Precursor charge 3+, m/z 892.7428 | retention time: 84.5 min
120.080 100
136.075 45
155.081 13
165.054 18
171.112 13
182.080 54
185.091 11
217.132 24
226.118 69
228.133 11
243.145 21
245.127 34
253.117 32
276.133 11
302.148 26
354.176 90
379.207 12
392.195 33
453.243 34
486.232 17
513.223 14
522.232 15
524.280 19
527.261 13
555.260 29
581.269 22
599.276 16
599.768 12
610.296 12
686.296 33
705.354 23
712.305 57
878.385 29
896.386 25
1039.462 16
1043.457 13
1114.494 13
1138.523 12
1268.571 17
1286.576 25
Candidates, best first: {"IQHSDMPSFATAPFFYMPQQVAY": "90%"}
Molecular formula: C125H174N28O34S2
Explained intensity: 83%
Bonds covered: 10 of 22
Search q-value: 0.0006
Protein match: Tubulin--tyrosine ligase-like protein 12 (Ttll12, Q3UDE2)
Taxon: Mus musculus
Neutral mass: 2675.207 Da
Peptide ends: one end was not made by the enzyme
Fragment matches:
120.080 100 immonium F
136.075 45 immonium Y
155.081 13 n/a
165.054 18 n/a
171.112 13 internal-VA
182.080 54 y1
185.091 11 internal-PS
217.132 24 internal-PF-CO
226.118 69 internal-PQ
228.133 11 internal-QV
243.145 21 n/a
245.127 34 internal-PF
253.117 32 y2
276.133 11 n/a
302.148 26 n/a
354.176 90 internal-PQQ
379.207 12 b3
392.195 33 internal-PFF
453.243 34 internal-PQQV
486.232 17 n/a
513.223 14 b9-H2O 2+
522.232 15 b9 2+
524.280 19 internal-PQQVA
527.261 13 n/a
555.260 29 internal-PFFY
581.269 22 b5
599.276 16 n/a
599.768 12 n/a
610.296 12 n/a
686.296 33 internal-PFFYM
705.354 23 y6
712.305 57 b6
878.385 29 b8-H2O
896.386 25 b8
1039.462 16 n/a
1043.457 13 b9
1114.494 13 b10
1138.523 12 n/a
1268.571 17 b12-H2O
1286.576 25 b12

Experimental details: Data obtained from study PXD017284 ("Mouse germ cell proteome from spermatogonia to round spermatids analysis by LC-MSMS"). The sample analysed here came from Mus musculus. The protease used was trypsin. Spectra were recorded on Q Exactive HF using HCD fragmentation.